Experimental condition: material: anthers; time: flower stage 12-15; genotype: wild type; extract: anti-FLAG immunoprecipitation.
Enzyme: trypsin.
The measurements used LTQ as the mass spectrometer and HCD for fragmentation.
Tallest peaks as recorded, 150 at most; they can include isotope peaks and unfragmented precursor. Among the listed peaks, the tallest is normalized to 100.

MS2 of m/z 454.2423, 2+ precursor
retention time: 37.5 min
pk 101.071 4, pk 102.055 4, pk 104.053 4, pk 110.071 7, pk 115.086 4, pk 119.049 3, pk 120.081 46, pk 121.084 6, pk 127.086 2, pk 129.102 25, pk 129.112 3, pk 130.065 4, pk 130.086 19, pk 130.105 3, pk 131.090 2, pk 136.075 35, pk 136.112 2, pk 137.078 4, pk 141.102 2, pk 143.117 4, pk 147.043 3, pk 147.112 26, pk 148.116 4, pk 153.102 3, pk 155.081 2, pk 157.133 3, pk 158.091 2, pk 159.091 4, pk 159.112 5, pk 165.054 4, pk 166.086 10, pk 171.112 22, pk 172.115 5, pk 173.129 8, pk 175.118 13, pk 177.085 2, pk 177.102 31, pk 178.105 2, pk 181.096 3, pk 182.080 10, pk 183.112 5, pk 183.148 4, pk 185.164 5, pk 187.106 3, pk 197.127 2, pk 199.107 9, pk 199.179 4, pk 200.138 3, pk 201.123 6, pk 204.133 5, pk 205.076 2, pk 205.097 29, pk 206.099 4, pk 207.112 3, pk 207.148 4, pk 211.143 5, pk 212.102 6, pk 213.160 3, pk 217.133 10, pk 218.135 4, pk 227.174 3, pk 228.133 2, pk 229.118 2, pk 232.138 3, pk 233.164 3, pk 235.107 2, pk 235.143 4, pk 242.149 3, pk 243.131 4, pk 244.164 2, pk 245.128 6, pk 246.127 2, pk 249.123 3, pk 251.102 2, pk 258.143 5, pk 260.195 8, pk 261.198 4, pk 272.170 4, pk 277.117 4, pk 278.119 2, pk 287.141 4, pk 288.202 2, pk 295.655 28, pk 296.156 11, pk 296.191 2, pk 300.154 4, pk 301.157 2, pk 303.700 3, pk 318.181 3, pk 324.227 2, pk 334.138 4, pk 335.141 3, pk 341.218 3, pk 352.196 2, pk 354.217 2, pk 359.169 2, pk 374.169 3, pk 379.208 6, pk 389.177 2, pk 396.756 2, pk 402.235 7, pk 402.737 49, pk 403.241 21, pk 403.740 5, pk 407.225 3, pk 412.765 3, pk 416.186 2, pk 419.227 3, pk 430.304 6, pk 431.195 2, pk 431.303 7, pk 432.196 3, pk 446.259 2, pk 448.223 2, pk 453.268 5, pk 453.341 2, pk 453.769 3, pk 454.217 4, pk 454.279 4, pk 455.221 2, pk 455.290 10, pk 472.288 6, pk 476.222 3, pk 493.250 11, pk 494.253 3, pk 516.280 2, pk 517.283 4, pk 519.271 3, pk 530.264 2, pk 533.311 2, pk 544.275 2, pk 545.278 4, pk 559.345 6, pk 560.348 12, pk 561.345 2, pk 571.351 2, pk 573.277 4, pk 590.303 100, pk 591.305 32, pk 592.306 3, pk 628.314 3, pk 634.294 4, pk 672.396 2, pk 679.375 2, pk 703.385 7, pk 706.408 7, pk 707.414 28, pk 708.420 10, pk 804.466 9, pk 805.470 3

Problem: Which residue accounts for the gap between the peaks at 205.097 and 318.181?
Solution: It works out to 113.084, which fits leucine or isoleucine (L/I) (residue mass 113.084).

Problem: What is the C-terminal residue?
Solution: Arginine, i.e. R.

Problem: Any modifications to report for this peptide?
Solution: No modifications to list.

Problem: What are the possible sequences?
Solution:
1. GFIPNFGR: very high

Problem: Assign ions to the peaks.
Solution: 175.118 y1 +R, 232.138 y2 +G, 379.208 y3 +F, 493.250 y4 +N, 590.303 y5 +P, 295.655 y5++, 703.385 y6 +I, 352.196 y6++, 205.097 b2 +GF, 318.181 b3 +I, 158.091 y1-NH3, 476.222 y4-NH3, 573.277 y5-NH3, 287.141 y5-NH3++, 177.102 a2, 359.169 int PNF, 120.081 immonium F, 129.112 immonium R, 121.084 immonium F isotope, 178.105 a2 isotope, 206.099 b2 isotope, 296.156 y5++ isotope, 494.253 y4 isotope, 591.305 y5 isotope, 592.306 y5 2nd isotope

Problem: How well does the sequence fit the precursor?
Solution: m/z (calc) = 454.2429; error = -1.3 ppm.

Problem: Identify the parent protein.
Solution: Mitochondrial uncoupling protein 1 (PUMP1, O81845), residues 271 to 278.

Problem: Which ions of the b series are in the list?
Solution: b2 and b3.

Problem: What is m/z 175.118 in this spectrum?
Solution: Peak at m/z 175.118, assigned y1: the last residue (R), charge 1+.